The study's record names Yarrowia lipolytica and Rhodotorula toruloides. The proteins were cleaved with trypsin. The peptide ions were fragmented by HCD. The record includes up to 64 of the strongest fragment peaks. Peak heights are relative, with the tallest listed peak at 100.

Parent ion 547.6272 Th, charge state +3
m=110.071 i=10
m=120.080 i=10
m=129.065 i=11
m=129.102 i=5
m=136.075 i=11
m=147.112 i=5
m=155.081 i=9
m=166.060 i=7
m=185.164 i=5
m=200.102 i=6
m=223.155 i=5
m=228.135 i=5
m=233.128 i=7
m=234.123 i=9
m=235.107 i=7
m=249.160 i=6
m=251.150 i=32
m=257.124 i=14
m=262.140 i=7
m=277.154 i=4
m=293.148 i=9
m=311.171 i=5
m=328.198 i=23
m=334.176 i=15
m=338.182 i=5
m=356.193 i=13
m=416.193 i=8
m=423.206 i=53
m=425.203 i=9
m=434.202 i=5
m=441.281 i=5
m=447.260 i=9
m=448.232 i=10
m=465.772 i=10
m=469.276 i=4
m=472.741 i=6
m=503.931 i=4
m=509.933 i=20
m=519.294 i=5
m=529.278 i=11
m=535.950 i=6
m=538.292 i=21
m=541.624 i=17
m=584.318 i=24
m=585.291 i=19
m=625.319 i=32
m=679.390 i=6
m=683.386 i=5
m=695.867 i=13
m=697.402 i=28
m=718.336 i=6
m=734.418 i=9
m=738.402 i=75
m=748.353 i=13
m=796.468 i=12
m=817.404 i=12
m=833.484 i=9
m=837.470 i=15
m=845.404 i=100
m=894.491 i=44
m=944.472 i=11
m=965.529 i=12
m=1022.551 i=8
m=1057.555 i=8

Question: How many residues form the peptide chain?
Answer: Length: 13 residues.

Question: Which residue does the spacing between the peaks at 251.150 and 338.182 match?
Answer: Peak-to-peak difference 87.032; matches serine (S), residue mass 87.032.

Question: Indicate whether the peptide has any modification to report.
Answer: No reportable modification.

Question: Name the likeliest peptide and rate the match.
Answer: LHSFVLVPYHSWR
Conf.: 99%

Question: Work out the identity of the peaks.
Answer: immonium H at 110.071; immonium F at 120.080; immonium Y at 136.075; a2 at 223.155; b4-H2O++ at 234.123; int(SF) at 235.107; b2 at 251.150; y4++ at 293.148; int(SFV) at 334.176; b3 at 338.182; y6++ at 423.206; b8++ at 447.260; y3 at 448.232; y7++ at 472.741; y12+++ at 509.933; y8++ at 529.278; prec-H2O+++ at 541.624; b5 at 584.318; y4 at 585.291; b6-H2O at 679.390; y11++ at 695.867; b6 at 697.402; y5 at 748.353; b7 at 796.468; y6 at 845.404; y7 at 944.472; y8 at 1057.555